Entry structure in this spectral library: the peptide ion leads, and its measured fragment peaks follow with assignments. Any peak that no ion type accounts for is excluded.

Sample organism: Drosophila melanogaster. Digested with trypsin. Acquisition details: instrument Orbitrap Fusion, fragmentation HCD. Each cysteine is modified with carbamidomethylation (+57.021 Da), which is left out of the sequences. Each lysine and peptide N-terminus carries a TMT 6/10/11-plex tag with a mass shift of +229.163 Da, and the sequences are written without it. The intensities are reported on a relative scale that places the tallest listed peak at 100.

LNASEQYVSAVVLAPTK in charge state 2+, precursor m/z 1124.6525
136.076 (int. 41) = imm Y / 230.170 (int. 100) = whole tag / 376.277 (int. 21) = y(1) / 457.298 (int. 29) = b(2) / 528.335 (int. 17) = b(3) /
574.377 (int. 91) = y(3) / 615.366 (int. 19) = b(4) / 645.415 (int. 31) = y(4) / 744.408 (int. 30) = b(5) / 857.562 (int. 20) = y(6) /
872.467 (int. 84) = b(6) / 1035.532 (int. 43) = b(7) / 1134.598 (int. 28) = b(8) / 1221.633 (int. 16) = b(9) / 1292.659 (int. 25) = b(10) /
1391.731 (int. 35) = b(11)
Probability: 99%

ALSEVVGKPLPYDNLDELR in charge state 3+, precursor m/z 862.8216
136.076 (int. 8) = imm Y / 158.092 (int. 6) = y(1)-NH3 / 175.119 (int. 35) = y(1) / 230.169 (int. 100) = whole tag / 273.212 (int. 15) = a(1) /
288.203 (int. 41) = y(2) / 301.207 (int. 31) = b(1) / 376.150 (int. 9) = int. PYD / 386.297 (int. 7) = a(2) / 414.292 (int. 14) = b(2) /
415.287 (int. 8) = int. GK / 417.245 (int. 44) = y(3) / 490.193 (int. 6) = int. PYDN / 501.324 (int. 11) = b(3) / 514.355 (int. 7) = int. VGK /
515.246 (int. 6) = y(4)-NH3 / 602.370 (int. 19) = a(4) / 621.895 (int. 59) = b(8)++ / 630.366 (int. 43) = b(4) / 670.420 (int. 6) = b(9)++ /
701.439 (int. 26) = a(5) / 718.303 (int. 6) = int. PYDNLD / 726.963 (int. 39) = b(10)++ / 729.434 (int. 34) = b(5) / 759.397 (int. 52) = y(6) /
828.502 (int. 21) = b(6) / 874.426 (int. 10) = y(7) / 885.523 (int. 9) = b(7) / 914.533 (int. 10) = b(13)++ / 915.036 (int. 14) = b(13)++ isotope /
1134.540 (int. 37) = y(9) / 1344.675 (int. 57) = y(11)
Probability: 99%

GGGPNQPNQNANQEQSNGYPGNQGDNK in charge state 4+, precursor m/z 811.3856
136.076 (int. 37) = imm Y / 172.071 (int. 6) = int. NG / 186.087 (int. 6) = int. NA / 212.102 (int. 19) = int. PN / 216.098 (int. 6) = int. QS /
230.170 (int. 37) = whole tag / 243.108 (int. 13) = int. NQ / 259.102 (int. 8) = int. SNG / 269.123 (int. 11) = int. GPN / 340.161 (int. 11) = int. PNQ /
344.212 (int. 22) = b(2) / 376.275 (int. 12) = y(1) / 397.182 (int. 11) = int. GPNQ / 401.234 (int. 54) = b(3) / 454.204 (int. 7) = int. NQPN /
490.318 (int. 41) = y(2) / 521.261 (int. 10) = y(8)-NH3++ / 529.775 (int. 37) = y(8)++ / 569.233 (int. 7) = int. PGNQGD / 584.333 (int. 7) = a(5) /
605.345 (int. 9) = y(3) / 612.330 (int. 41) = b(5) / 662.366 (int. 47) = y(4) / 712.390 (int. 34) = a(6) / 740.388 (int. 100) = b(6) /
773.396 (int. 9) = y(5)-NH3 / 790.424 (int. 7) = y(5) / 951.483 (int. 8) = b(8) / 961.487 (int. 14) = y(7) / 1041.512 (int. 13) = y(8)-NH3 /
1058.543 (int. 74) = y(8) / 1193.575 (int. 8) = b(10) / 1378.656 (int. 6) = b(12)
Probability: 99%

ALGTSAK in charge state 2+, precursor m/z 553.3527
230.170 (int. 100) = whole tag / 273.212 (int. 12) = a(1) / 301.207 (int. 19) = b(1) / 376.275 (int. 27) = y(1) / 414.291 (int. 7) = b(2) /
443.321 (int. 3) = a(3) / 447.313 (int. 5) = y(2) / 471.312 (int. 16) = b(3) / 534.344 (int. 16) = y(3) / 544.348 (int. 4) = parent-H2O++ /
544.841 (int. 3) = parent-NH3++ / 572.362 (int. 11) = b(4) / 635.393 (int. 18) = y(4) / 692.414 (int. 7) = y(5) / 730.430 (int. 10) = b(6) /
805.496 (int. 13) = y(6)
Probability: 99%

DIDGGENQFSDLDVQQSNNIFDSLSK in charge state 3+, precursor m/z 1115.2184
120.081 (int. 47) = imm F / 230.169 (int. 90) = whole tag / 332.124 (int. 11) = int. FSD-H2O / 343.161 (int. 12) = int. DVQ / 345.197 (int. 23) = b(1) /
350.135 (int. 12) = int. FSD / 376.275 (int. 52) = y(1) / 430.287 (int. 15) = a(2) / 458.280 (int. 22) = b(2) / 463.308 (int. 82) = y(2) /
573.307 (int. 77) = b(3) / 576.388 (int. 34) = y(3) / 630.330 (int. 22) = b(4) / 663.424 (int. 79) = y(4) / 687.349 (int. 23) = b(5) /
778.450 (int. 36) = y(5) / 788.398 (int. 19) = a(6) / 816.394 (int. 53) = b(6) / 925.519 (int. 100) = y(6) / 930.435 (int. 45) = b(7) /
1030.500 (int. 17) = a(8) / 1058.495 (int. 56) = b(8) / 1152.643 (int. 13) = y(8) / 1205.565 (int. 26) = b(9) / 1353.716 (int. 22) = y(10) /
1407.626 (int. 31) = b(11) / 1635.729 (int. 23) = b(13) / 1636.733 (int. 26) = b(13) isotope
Probability: 99%